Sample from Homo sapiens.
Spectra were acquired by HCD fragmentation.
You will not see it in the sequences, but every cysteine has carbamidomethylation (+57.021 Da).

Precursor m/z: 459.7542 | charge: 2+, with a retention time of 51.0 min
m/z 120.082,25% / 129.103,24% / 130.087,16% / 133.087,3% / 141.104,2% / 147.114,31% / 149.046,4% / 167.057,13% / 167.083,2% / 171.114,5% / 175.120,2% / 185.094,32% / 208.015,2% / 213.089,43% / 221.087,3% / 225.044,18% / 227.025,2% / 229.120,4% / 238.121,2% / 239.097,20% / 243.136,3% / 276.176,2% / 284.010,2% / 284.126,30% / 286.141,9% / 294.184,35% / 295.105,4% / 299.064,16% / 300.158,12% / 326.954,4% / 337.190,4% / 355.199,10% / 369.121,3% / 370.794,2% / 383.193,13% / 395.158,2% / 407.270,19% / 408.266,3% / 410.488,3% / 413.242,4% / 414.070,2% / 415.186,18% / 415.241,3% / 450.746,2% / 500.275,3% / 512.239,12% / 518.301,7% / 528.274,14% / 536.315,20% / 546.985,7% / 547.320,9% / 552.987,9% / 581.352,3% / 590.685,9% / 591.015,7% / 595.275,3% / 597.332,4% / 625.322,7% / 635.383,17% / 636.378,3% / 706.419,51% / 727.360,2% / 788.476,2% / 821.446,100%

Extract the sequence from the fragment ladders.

Taking the precursor at m/z 459.7542 with its charge of 2+, we get a neutral mass of 917.494 Da.

y fragments, read from the C-terminus, starting with one water and one proton (19.018):
y1 147.114: +128.096 = K
y2 294.184: +147.070 = F
y3 407.270: +113.086 = L/I
y4 536.315: +129.045 = E
y5 635.383: +99.068 = V
y6 706.419: +71.036 = A
y7 821.446: +115.027 = D
Taking the last y ion from MH+ leaves 97.06 = P

b series (read from the N-terminus; start 1.007, a proton):
b2 213.089: +212.082 = a gap that could be D + P
b3 284.126: +71.037 = A
b4 383.193: +99.067 = V
b5 512.239: +129.046 = E
b6 625.322: +113.083 = L/I
Remainder from the last b ion to MH+ minus water: 275.17 = a gap that could be F + K

It matches PDAVELFK, which is 917.486 Da by calculation. The steps do not tell L from I, so the letters chosen there are not shown by the ladders.

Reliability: 0.99
Assigned peaks: 120.082 (Imm-F), 129.103 (y1-H2O), 130.087 (y1-NH3), 147.114 (y1), 171.114 (internal-AV), 185.094 (a2), 213.089 (b2), 229.120 (internal-VE), 243.136 (internal-EL), 284.126 (b3), 286.141 (internal-DAV), 294.184 (y2), 300.158 (internal-AVE), 355.199 (a4), 383.193 (b4), 407.270 (y3), 413.242 (internal-AVEL), 415.186 (internal-DAVE), 450.746 (parent-H2O(2+)), 512.239 (b5), 518.301 (y4-H2O), 536.315 (y4), 597.332 (a6), 625.322 (b6), 635.383 (y5), 706.419 (y6), 821.446 (y7)